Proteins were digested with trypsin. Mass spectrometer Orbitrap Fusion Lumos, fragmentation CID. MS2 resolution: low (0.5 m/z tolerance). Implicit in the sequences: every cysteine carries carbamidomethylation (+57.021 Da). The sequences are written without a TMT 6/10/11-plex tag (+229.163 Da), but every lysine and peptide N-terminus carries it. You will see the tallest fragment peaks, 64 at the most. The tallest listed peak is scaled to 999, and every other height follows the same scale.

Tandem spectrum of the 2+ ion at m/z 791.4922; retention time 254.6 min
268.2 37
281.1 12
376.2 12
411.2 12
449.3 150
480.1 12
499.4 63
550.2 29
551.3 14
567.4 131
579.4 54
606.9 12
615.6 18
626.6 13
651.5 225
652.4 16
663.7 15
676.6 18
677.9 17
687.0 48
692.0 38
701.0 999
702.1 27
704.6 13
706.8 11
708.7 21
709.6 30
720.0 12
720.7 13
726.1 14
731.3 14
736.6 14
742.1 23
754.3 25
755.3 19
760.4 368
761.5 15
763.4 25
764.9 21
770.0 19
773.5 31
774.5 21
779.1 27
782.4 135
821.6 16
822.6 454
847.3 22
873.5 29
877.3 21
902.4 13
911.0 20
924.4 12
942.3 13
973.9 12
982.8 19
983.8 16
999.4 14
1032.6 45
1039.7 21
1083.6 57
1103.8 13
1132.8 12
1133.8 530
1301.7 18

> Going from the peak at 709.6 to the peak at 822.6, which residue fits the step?
The spacing comes out at 113.0. That corresponds to leucine or isoleucine (L/I), residue mass 113.1.

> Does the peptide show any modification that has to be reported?
No modification to report.

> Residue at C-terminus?
Y, that is, tyrosine.

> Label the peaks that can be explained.
449.3 y4+, 550.2 y5+, 760.4 y7+, 873.5 y8+, 1083.6 y10+, 499.4 b3+, 709.6 b5+, 822.6 b6+, 1032.6 b8+, 1133.8 b9+, 579.4 b4-NH3+, 782.4 parent-H2O++, 551.3 y5+ iso1, 761.5 y7+ iso1

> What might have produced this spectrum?
#1 LGVPLLPLTPAVY, 99%

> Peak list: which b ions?
b3, b5, b6, b8 and b9.

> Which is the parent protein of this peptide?
Acyl-CoA synthetase family member 3 (Acsf3, D3ZUX7), residues 246 to 258.

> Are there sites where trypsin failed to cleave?
The peptide contains none.